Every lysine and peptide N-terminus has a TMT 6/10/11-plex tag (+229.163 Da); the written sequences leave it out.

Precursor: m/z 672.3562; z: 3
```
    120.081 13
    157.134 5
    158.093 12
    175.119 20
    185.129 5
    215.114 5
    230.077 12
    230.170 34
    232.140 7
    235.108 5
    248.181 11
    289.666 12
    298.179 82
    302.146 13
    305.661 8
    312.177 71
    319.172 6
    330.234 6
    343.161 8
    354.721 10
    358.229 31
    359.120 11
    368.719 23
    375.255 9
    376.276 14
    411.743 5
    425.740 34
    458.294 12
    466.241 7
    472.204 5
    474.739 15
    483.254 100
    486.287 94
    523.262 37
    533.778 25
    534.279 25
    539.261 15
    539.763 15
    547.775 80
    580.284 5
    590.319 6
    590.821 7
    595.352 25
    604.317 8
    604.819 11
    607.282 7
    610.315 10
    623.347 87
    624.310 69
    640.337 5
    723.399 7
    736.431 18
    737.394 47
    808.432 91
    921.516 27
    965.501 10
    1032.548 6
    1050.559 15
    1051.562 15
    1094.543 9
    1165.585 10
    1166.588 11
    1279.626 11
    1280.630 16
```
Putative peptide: QQHLNDEIAITGFSGR - 99%
Mods: only the fixed ones
Chemical formula: C84[13C]4H140N25[15N]O28
Calculated monoisotopic mass: 2014.0435 Da
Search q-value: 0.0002
Residues the ladder does not order: none
Assigned peaks:
```
    120.081 13 [imm(F)]
    157.134 5 [int. IA-CO]
    158.093 12 [y(1)-NH3]
    175.119 20 [y(1)]
    185.129 5 [int. IA]
    215.114 5 [y(2)-NH3]
    230.077 12 [int. ND]
    230.170 34 [intact tag]
    232.140 7 [y(2)]
    235.108 5 [int. FS]
    248.181 11 [?]
    289.666 12 [?]
    298.179 82 [?]
    302.146 13 [y(3)-NH3]
    305.661 8 [?]
    312.177 71 [b(3)(2+)]
    319.172 6 [y(3)]
    330.234 6 [a(1)]
    343.161 8 [int. LND]
    354.721 10 [?]
    358.229 31 [b(1)]
    359.120 11 [int. NDE]
    368.719 23 [b(4)(2+)]
    375.255 9 [?]
    376.276 14 [?]
    411.743 5 [?]
    425.740 34 [b(5)(2+)]
    458.294 12 [a(2)]
    466.241 7 [y(4)]
    472.204 5 [int. LNDE]
    474.739 15 [b(6)-NH3(2+)]
    483.254 100 [b(6)(2+)]
    486.287 94 [b(2)]
    523.262 37 [y(5)]
    533.778 25 [?]
    534.279 25 [?]
    539.261 15 [b(7)-NH3(2+)]
    539.763 15 [b(7)-NH3(2+)+i]
    547.775 80 [b(7)(2+)]
    580.284 5 [?]
    590.319 6 [?]
    590.821 7 [?]
    595.352 25 [a(3)]
    604.317 8 [b(8)(2+)]
    604.819 11 [b(8)(2+)+i]
    607.282 7 [y(6)-NH3]
    610.315 10 [?]
    623.347 87 [b(3)]
    624.310 69 [y(6)]
    640.337 5 [?]
    723.399 7 [?]
    736.431 18 [b(4)]
    737.394 47 [y(7)]
    808.432 91 [y(8)]
    921.516 27 [y(9)]
    965.501 10 [b(6)]
    1032.548 6 [y(10)-H2O]
    1050.559 15 [y(10)]
    1051.562 15 [y(10)+i]
    1094.543 9 [b(7)]
    1165.585 10 [y(11)]
    1166.588 11 [y(11)+i]
    1279.626 11 [y(12)]
    1280.630 16 [y(12)+i]
```

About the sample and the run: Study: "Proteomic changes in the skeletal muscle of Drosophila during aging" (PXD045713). Origin (species): Drosophila melanogaster. The sample: run type: fraction series; strain: w1118; material: thorax (skeletal muscle), male; mixed conditions: age 1 week and 8 weeks; fraction: 13. Protease used: trypsin. MS instrument: Orbitrap Fusion | fragmentation: HCD.